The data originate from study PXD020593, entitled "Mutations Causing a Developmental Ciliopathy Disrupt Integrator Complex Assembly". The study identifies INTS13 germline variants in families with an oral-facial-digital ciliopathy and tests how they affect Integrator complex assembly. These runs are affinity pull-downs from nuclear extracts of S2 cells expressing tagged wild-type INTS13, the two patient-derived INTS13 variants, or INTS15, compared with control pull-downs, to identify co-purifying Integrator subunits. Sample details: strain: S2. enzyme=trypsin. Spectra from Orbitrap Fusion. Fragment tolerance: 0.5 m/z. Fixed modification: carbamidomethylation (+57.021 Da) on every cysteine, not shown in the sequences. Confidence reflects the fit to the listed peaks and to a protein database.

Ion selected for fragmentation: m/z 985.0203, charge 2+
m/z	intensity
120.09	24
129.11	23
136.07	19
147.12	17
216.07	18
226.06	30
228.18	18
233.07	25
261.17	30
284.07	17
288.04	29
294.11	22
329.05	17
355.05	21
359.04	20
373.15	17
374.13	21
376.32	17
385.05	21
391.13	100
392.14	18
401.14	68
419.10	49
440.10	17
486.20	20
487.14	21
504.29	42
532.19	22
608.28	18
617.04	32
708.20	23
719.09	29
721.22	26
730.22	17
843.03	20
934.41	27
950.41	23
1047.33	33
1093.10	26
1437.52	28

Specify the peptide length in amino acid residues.
17 amino acid residues.

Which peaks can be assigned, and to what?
[(147.12, "y1 +K"), (294.11, "y2 +F"), (391.13, "y3 +P"), (504.29, "y4 +I"), (708.20, "y6 +GF"), (950.41, "y8 +EI"), (1437.52, "y12"), (261.17, "b2 +IF"), (419.10, "b4 +GT"), (532.19, "b5 +L"), (373.15, "y3-H2O"), (374.13, "y3-NH3"), (486.20, "y4-H2O"), (487.14, "y4-NH3"), (401.14, "b4-H2O"), (233.07, "a2"), (120.09, "imm F"), (392.14, "y3 iso1")]

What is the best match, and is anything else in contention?
IFGTLPQMMEIGFIPFK
Certainty: very high